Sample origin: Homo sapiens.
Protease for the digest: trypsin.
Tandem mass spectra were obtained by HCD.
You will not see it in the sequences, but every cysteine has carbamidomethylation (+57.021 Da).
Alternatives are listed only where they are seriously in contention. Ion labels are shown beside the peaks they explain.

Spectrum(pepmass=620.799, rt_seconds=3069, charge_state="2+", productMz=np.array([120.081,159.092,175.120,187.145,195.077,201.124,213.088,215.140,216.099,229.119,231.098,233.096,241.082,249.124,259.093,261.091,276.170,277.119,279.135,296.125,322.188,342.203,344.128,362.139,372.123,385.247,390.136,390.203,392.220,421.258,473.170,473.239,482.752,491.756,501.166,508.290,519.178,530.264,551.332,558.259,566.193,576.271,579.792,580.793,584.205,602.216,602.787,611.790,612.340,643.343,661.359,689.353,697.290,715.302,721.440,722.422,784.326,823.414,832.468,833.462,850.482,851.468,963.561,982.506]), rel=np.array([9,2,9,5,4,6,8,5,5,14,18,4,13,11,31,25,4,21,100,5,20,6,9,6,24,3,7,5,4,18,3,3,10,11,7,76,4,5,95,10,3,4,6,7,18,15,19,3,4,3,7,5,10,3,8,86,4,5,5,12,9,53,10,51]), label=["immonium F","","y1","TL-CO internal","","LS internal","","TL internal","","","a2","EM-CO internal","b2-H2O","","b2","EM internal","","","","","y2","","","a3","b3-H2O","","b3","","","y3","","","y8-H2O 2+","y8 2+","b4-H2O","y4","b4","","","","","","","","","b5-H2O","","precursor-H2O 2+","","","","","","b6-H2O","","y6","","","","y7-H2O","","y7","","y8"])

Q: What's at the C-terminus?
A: Residue: arginine (R).

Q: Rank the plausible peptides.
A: EEMETLSVFR
Conf.: confident, 99%
Other possibilities: none close

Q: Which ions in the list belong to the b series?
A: b2, b3 and b4.

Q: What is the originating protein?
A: RNA-binding region-containing protein 3 (RNPC3, Q96LT9), residues 402 to 411.

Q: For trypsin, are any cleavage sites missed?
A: No missed sites.